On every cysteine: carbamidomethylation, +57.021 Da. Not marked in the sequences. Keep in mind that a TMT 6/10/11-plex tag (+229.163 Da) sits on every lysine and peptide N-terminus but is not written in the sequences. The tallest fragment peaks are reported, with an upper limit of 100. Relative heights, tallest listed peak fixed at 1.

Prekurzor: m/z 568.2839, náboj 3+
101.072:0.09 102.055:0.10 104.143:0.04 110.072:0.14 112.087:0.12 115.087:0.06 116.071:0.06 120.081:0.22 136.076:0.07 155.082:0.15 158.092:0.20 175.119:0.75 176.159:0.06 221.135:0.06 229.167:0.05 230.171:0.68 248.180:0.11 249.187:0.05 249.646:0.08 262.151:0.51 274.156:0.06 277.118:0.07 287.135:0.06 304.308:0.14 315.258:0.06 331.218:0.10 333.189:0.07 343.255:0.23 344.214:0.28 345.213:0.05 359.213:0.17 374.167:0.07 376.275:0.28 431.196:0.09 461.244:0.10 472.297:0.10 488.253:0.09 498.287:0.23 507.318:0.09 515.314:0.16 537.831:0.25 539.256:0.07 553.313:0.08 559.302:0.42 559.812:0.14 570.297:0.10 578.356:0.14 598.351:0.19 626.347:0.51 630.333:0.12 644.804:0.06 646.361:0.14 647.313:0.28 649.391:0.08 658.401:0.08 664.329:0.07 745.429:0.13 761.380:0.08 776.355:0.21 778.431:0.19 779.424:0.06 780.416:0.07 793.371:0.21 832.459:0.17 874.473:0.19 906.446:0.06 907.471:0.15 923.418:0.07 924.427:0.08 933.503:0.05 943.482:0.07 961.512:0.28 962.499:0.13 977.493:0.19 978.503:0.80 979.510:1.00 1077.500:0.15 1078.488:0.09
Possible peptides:
1) GGPGQPGFEGEQGTR [0.99]
Formula: C69[13C]4H112N21[15N]O25
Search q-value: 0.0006
Measured neutral mass: 1701.830 Da
Annotation:
175.12: y1
230.17: whole tag
626.35: b5
344.21: b2
647.31: y6
498.29: b4
120.08: F immonium
776.36: y7
158.09: y1-NH3
598.35: a5
1077.50: y10
112.09: R-NH3 immonium
102.06: E immonium
461.24: y4
101.07: Q immonium
431.20: int(PGFE)
924.43: y8 isotope
333.19: y3
539.26: y10²⁺
923.42: y8
780.42: b7
287.14: y5-NH3²⁺

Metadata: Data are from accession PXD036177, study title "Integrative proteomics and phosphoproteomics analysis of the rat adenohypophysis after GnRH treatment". Taxonomy: Rattus norvegicus. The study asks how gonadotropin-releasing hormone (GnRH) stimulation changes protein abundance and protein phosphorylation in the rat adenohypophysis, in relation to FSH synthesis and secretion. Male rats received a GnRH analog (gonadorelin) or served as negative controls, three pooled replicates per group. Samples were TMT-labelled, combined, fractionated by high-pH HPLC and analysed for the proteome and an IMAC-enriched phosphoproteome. Sample details: material: adenohypophysis; multiplexed conditions: negative control and GnRH (gonadorelin) treated. Digestion was done with trypsin. MS2 spectra: HCD, acquired on Q Exactive HF.